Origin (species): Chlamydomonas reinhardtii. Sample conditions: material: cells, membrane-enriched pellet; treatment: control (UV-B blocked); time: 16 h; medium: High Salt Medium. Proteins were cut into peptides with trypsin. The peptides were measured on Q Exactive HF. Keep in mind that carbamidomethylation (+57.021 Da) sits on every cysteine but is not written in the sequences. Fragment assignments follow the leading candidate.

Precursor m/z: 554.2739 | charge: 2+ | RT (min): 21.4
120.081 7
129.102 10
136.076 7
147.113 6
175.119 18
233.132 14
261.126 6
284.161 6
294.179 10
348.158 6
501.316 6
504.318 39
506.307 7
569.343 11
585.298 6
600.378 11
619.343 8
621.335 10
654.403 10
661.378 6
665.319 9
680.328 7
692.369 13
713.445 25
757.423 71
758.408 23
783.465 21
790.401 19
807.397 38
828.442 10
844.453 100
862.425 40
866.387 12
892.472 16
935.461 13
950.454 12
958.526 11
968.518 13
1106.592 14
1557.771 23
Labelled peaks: y7 = 807.397, y1 = 175.119, y8 = 935.461, y6 = 692.369, y5 = 621.335, imm(F) = 120.081, y4 = 506.307
Likeliest peptide: TAQDADAFLR
Probability: 99%
Close rivals: nothing close
Modified residues: none
Molecular formula: C47H74N14O17
Monoisotopic mass: 1106.5356 Da
Bond coverage: 6 of 9
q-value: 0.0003
Source protein: Carboxypeptidase (CHLRE_17g746597v5, A0A2K3CS44)
Location: 178-187
Neutral mass: 1106.533 Da
Order taken from the database: T1-A2, A7-L9